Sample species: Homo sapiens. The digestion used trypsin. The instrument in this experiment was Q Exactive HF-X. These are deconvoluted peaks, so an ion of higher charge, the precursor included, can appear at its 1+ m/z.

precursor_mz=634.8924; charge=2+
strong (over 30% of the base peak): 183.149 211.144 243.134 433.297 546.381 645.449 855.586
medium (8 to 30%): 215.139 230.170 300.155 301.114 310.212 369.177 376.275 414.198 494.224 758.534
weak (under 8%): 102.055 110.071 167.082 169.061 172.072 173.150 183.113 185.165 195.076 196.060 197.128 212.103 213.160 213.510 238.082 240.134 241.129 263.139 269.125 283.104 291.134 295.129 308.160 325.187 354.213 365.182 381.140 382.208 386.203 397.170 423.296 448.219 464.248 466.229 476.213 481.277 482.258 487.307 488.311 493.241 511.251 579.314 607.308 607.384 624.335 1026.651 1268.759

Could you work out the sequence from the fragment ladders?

The precursor m/z of 634.8924 at charge 2+ translates to a neutral mass of 1267.770 Da.

y series (read from the C-terminus; start 19.018, water plus a proton):
y1 376.275: +357.257 = K(+229.16)
y2 433.297: +57.022 = G
y3 546.381: +113.084 = L/I
y4 645.449: +99.068 = V
y5 758.534: +113.085 = L/I
y6 855.586: +97.052 = P
y8 1026.651: +171.065 = tentatively G + N, order unknown
MH+ - last y ion: 242.13 = tentatively E + L/I, order unknown

b-ion ladder, read starting at the N-terminus, from a single proton (1.007):
b2 243.134: +242.127 = tentatively E + L/I, order unknown
b3 300.155: +57.021 = G
b4 414.198: +114.043 = N
b5 511.251: +97.053 = P
b6 624.335: +113.084 = L/I

Putting the steps together: [gap 242.127]GNPLVLGK[TMT6plex]. This is not a full sequence. Leu and Ile weigh the same, so both are written L.

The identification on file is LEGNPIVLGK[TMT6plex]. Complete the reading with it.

242.127 Da is LE, whose residues add up to 242.127.
The peptide's calculated mass is 1267.770 Da.

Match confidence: 99%
Explained peaks: 433.297 is y2 | 546.381 is y3 | 645.449 is y4 | 183.149 is int PI-CO | 855.586 is y6 | 211.144 is int PI | 243.134 is b2 | 215.139 is a2 | 230.170 is intact tag | 310.212 is int PIV | 376.275 is y1 | 758.534 is y5 | 494.224 is b5-NH3 | 300.155 is b3 | 414.198 is b4 | 301.114 is int EGN | 283.104 is int EGN-H2O | 397.170 is b4-NH3 | 269.125 is int GNP | 172.072 is int GN | 607.308 is b6-NH3 | 511.251 is b5 | 325.187 is int NPI | 386.203 is a4 | 185.165 is int IV-CO | 213.160 is int IV | 382.208 is int GNPI | 423.296 is int PIVL | 1026.651 is y8 | 102.055 is imm(E) | 212.103 is int NP | 624.335 is b6 | 493.241 is b5-H2O